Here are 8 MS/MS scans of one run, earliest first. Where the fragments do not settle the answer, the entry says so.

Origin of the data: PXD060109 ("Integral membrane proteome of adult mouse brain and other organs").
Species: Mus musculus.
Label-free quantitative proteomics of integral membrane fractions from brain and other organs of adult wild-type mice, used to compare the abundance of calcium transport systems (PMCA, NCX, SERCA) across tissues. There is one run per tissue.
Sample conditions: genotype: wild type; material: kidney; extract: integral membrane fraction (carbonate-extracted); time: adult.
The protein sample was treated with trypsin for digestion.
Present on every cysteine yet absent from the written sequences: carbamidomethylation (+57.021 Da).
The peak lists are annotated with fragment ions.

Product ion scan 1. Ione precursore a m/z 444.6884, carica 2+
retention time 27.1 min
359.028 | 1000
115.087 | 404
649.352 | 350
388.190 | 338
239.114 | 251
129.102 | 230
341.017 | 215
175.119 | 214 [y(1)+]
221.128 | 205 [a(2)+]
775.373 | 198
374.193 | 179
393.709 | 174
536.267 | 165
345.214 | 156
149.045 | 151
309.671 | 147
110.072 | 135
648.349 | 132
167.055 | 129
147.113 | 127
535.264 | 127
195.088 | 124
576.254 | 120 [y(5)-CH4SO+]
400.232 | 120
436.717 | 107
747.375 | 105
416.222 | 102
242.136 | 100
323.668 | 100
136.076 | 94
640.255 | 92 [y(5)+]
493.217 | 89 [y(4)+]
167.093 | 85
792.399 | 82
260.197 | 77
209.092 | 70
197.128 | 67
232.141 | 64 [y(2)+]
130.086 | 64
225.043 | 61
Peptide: TFM(ox)CTGR
Reliability: 0.80
Other candidates: none of these - 0.20

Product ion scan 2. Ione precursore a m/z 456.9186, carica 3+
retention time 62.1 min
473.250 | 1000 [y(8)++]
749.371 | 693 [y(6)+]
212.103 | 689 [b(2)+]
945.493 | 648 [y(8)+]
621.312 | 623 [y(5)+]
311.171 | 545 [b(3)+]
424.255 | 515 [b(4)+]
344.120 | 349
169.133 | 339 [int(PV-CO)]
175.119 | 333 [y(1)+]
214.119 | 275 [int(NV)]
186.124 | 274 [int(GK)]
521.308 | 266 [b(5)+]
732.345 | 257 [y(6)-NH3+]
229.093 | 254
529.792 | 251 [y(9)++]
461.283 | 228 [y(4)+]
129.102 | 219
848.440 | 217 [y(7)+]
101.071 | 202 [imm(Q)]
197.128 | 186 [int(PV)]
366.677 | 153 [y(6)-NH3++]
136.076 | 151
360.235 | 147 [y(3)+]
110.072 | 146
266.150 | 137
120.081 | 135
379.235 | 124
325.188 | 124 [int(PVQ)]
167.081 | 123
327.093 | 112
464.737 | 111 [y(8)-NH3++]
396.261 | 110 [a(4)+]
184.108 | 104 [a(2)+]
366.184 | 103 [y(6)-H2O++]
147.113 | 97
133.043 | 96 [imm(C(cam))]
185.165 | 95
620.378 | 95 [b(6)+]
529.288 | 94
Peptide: PNVLPVQCTGKR
Reliability: 0.99
Other candidates: n/a
Modifications: only the fixed ones
Theoretical neutral mass: 1367.7344 Da
From protein: Sodium/potassium-transporting ATPase subunit beta-1 (Atp1b1, P14094)

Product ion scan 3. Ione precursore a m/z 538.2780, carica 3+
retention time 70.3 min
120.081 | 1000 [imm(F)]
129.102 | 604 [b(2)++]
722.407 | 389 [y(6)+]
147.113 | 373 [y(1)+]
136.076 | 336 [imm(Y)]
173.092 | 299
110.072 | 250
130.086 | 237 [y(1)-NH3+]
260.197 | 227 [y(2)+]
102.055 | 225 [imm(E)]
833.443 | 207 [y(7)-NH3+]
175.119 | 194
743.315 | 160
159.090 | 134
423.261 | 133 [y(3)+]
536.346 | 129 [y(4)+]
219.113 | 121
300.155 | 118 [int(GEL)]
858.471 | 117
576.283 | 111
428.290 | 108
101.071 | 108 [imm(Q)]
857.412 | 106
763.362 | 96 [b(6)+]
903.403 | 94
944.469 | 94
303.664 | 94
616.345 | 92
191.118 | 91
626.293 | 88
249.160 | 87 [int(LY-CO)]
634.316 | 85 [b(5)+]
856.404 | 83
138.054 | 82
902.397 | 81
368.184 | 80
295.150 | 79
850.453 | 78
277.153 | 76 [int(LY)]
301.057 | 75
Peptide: KKN(deam)DFEQGELYLK
Reliability: 0.90
Other candidates: n/a
Modifications: deamidation on N3
Theoretical neutral mass: 1611.8144 Da
From protein: Serine beta-lactamase-like protein LACTB, mitochondrial (Lactb, Q9EP89)

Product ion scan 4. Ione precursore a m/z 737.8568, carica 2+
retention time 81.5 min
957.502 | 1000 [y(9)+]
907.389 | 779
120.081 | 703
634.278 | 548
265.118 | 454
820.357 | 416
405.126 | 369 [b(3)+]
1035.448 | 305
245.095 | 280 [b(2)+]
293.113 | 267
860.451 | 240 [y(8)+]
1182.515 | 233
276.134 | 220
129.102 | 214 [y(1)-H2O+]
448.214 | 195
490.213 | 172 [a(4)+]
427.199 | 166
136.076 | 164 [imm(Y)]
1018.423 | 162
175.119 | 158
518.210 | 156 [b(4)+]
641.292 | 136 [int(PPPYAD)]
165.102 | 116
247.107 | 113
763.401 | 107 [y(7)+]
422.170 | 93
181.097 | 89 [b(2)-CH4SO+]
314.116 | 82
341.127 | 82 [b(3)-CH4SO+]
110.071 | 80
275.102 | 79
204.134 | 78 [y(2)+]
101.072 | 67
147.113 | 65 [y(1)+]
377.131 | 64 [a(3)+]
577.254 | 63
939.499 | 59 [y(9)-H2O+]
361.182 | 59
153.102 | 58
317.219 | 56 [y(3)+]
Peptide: PM(ox)CIPPPYADLGK
Reliability: 0.65
Other candidates: P(ox)MCIPPPYADLGK - 0.30
Too few site-determining ions to place the modification firmly.
From protein: Non-selective voltage-gated ion channel VDAC2 (Vdac2, Q60930)

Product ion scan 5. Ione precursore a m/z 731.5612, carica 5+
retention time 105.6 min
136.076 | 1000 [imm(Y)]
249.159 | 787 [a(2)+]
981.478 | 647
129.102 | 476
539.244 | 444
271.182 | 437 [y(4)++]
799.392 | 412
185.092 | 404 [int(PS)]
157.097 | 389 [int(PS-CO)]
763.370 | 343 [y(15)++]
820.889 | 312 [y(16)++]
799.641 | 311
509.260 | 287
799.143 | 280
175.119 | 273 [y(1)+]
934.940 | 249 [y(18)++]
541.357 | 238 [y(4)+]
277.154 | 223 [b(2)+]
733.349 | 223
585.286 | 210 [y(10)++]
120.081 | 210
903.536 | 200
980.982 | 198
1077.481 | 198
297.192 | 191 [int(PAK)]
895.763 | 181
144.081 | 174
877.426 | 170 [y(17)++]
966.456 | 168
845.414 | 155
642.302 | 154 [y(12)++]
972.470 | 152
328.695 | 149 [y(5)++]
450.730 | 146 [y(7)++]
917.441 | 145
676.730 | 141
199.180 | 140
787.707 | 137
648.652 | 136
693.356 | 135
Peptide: YLPSPAKPDPNLYNTLDLN(deam)GGKGGPGDEDDPLRR picked at isotope +1
Reliability: 0.90
Other candidates: n/a
Modifications: deamidation on N19
Theoretical neutral mass: 3651.7805 Da
From protein: Band 3 anion transport protein (Slc4a1, P04919)

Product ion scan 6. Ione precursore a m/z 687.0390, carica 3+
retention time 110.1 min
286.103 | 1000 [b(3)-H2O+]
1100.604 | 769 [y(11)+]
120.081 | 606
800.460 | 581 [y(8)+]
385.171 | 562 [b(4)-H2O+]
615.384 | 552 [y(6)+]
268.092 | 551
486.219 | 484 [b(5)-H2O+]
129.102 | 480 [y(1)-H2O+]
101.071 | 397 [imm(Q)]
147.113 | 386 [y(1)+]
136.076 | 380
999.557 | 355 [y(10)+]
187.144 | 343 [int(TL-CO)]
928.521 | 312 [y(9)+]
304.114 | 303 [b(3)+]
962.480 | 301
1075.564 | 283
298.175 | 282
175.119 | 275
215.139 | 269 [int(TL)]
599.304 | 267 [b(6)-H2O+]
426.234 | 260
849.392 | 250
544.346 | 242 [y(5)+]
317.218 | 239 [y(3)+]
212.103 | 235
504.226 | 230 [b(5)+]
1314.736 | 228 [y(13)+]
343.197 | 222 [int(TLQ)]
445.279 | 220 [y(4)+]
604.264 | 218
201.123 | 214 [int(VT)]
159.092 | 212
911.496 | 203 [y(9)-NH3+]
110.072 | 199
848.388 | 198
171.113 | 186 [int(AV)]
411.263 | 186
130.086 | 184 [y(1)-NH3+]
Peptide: (fo)-TSSVTLQTITAQNAAVQAVK
Reliability: 0.85
Other candidates: none of these - 0.15
Modifications: formylation on the N-terminus
Theoretical neutral mass: 2058.0957 Da
From protein: MICOS complex subunit Mic60 (Immt, Q8CAQ8)

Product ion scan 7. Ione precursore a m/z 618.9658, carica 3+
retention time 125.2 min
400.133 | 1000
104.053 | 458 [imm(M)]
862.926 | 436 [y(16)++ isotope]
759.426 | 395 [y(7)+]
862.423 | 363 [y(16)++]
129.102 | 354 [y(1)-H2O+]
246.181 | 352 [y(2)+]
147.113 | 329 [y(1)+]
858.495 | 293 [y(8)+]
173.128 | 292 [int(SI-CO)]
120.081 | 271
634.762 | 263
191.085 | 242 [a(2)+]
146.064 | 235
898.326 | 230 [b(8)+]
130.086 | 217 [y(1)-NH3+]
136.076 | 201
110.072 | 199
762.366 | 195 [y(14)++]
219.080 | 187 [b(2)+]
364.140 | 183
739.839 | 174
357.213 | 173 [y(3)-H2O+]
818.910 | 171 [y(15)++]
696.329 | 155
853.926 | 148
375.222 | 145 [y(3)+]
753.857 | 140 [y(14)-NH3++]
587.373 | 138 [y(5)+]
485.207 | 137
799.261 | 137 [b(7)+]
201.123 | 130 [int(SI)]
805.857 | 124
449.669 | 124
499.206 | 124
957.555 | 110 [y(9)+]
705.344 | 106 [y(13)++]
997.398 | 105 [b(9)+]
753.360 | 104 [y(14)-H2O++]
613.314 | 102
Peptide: MSINAEDVVVGDLVEVK with a calcium ion in place of two protons (+37.947 Da) (unlocalised)
Reliability: 0.90
Other candidates: n/a
From protein: Sodium/potassium-transporting ATPase subunit alpha-1 (Atp1a1, Q8VDN2)

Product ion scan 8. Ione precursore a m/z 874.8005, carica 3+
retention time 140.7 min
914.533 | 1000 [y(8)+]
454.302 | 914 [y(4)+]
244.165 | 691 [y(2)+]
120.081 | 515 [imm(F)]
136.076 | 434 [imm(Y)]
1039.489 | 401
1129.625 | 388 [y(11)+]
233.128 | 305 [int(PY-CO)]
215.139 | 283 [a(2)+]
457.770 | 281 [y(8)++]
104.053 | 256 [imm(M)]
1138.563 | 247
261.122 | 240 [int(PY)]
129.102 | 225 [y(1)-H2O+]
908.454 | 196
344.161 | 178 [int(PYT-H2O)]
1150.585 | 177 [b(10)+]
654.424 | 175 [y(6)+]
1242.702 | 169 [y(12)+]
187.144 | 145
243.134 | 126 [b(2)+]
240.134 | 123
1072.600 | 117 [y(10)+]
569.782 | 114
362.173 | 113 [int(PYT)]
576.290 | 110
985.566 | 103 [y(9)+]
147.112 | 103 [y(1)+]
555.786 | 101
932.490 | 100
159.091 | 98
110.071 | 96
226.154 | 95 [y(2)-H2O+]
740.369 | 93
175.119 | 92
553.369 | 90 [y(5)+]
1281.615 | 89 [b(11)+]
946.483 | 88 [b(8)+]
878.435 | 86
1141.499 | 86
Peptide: (fo)-TIPYSDKLFGMVLGSAPYTVPLPK
Reliability: 0.70
Other candidates: TIPYSDK(fo)LFGMVLGSAPYTVPLPK - 0.05; none of these - 0.25
Too few site-determining ions to place the modification firmly.